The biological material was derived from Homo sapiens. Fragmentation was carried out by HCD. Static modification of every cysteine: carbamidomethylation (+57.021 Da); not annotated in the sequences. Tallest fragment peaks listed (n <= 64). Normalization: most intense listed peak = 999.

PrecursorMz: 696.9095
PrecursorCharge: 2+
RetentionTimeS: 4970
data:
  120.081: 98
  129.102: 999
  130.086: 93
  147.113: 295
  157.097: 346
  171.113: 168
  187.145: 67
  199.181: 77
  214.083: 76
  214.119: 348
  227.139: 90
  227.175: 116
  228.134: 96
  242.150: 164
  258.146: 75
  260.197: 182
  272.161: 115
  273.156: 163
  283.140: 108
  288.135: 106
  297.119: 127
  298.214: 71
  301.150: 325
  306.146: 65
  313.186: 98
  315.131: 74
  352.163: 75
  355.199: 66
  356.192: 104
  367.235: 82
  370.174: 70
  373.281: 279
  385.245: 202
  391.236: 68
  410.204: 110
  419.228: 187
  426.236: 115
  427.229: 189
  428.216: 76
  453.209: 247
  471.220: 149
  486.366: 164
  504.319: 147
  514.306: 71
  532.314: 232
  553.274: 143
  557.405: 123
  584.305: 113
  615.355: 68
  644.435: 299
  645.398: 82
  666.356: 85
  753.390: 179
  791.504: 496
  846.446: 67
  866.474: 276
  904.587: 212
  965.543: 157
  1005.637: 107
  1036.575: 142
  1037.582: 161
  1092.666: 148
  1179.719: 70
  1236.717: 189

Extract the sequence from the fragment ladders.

The precursor's neutral mass is 1391.804 Da, given m/z 696.9095 and charge 2+.

In the y series, reading runs from the C-terminus and begins at water plus a proton (19.018):
y1 147.113: +128.095 = K
y2 260.197: +113.084 = L/I
y3 373.281: +113.084 = L/I
y4 486.366: +113.085 = L/I
y5 557.405: +71.039 = A
y6 644.435: +87.030 = S
y7 791.504: +147.069 = F
y8 904.587: +113.083 = L/I
y9 1005.637: +101.050 = T
y10 1092.666: +87.029 = S
y12 1236.717: +144.051 = tentatively G + S, order unknown
Final y -> MH+: 156.09 = tentatively R, or G + V, order unknown

b series, read from the N-terminus, starting from a proton (1.007):
b? 157.097: +156.090 = tentatively R, or G + V, order unknown
b? 214.119: +57.022 = G
b? 301.150: +87.031 = S

Partial sequence: {156.090}GSSTLFSALLLK. Mass does not tell L from I, so L stands for either.

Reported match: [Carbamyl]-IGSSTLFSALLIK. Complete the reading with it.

156.090 = [Carbamyl]-I (calculated 156.090)
The whole peptide comes to 1391.802 Da, against 1391.804 measured.

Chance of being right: 0.99
Marked peaks:
147.113: y_1+ +K
260.197: y_2+ +I
373.281: y_3+ +L
486.366: y_4+ +L
557.405: y_5+ +A
644.435: y_6+ +S
791.504: y_7+ +F
904.587: y_8+ +L
1005.637: y_9+ +T
1092.666: y_10+ +S
1236.717: y_12+ +GS
157.097: b_1+ +[Carbamyl]-I
214.119: b_2+ +G
301.150: b_3+ +S
130.086: y_1-NH3+
283.140: b_3-H2O+
370.174: b_4-H2O+
471.220: b_5-H2O+
584.305: b_6-H2O+
129.102: a_1+
273.156: a_3+
199.181: int. LL-CO
227.175: int. LL
272.161: int. SAL
288.135: int. FSA-H2O
298.214: int. ALL
306.146: int. FSA
385.245: int. SALL
419.228: int. LFSA
120.081: imm. F